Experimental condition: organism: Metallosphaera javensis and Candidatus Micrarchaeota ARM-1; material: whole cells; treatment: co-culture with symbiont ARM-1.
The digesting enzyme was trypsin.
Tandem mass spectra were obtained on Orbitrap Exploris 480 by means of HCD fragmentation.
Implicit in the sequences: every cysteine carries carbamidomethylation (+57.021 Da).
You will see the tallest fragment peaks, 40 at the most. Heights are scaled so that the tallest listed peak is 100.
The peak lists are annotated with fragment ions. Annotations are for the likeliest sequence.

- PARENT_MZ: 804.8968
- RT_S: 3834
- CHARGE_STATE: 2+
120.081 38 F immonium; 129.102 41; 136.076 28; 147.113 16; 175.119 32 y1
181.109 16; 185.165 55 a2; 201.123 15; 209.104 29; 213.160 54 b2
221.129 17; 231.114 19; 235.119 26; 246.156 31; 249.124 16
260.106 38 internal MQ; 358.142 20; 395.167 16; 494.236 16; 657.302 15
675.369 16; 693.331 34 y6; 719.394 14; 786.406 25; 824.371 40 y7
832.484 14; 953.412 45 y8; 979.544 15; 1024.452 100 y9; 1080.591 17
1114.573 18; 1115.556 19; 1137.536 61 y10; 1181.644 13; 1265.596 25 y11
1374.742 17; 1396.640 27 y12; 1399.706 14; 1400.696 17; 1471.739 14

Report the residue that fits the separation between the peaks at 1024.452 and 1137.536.
gap=113.084; residue=leucine or isoleucine (L/I); residue mass=113.084

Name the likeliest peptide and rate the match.
  LVMQLAEMGFNAER (high)

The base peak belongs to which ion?
The ion at m/z 1024.452 is y9, corresponding to the last 9 residues (AEMGFNAER), charge 1+.

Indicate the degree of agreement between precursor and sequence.
The error is -0.6 ppm, given a calculated m/z of 804.8973.